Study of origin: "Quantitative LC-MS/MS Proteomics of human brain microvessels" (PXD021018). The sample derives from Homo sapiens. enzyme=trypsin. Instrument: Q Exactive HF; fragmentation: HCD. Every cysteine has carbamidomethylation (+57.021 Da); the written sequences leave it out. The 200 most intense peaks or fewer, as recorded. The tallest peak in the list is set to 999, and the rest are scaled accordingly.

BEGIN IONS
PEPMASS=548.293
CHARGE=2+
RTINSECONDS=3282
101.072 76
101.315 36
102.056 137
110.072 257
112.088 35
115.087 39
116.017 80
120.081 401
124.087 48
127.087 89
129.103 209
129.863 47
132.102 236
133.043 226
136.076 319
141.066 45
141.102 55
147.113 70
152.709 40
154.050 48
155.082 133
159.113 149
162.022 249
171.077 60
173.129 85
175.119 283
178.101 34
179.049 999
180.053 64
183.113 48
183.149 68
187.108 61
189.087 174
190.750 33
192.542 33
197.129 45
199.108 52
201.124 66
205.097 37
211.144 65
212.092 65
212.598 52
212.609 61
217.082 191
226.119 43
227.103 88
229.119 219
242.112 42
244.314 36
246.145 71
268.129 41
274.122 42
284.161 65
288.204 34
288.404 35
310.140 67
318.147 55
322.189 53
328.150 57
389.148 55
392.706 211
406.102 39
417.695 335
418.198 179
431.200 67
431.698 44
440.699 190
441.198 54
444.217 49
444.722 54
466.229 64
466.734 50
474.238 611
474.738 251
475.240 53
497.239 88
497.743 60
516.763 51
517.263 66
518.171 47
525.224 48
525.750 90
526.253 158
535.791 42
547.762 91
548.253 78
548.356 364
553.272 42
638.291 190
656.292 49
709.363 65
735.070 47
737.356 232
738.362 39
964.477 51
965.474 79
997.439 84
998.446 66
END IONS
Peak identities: 101.072 -> immonium Q; 102.056 -> immonium E; 110.072 -> immonium H; 132.102 -> y1; 189.087 -> a2; 217.082 -> b2; 229.119 -> y2-NH3; 246.145 -> y2; 444.217 -> b4; 474.238 -> b9-NH3++; 474.738 -> b9-NH3++ M+1; 475.240 -> b9-NH3++ M+2; 638.291 -> b6; 709.363 -> a7; 737.356 -> b7; 738.362 -> b7 M+1; 964.477 -> b9
Leading candidate: SEQVHGVINL
Match confidence: very strong, 99%
PTMs: none
Intensity explained: 26%
Backbone bonds with an ion: 6 of 9
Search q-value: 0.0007
Source protein: Spectrin alpha chain, erythrocytic 1 (SPTA1, P02549)
Residues: 1552-1561
Observed mass: 1094.571 Da
Termini: one end was not made by the enzyme
Order not fixed by the main ion series: S1-E2, Q3-V4, H5-G6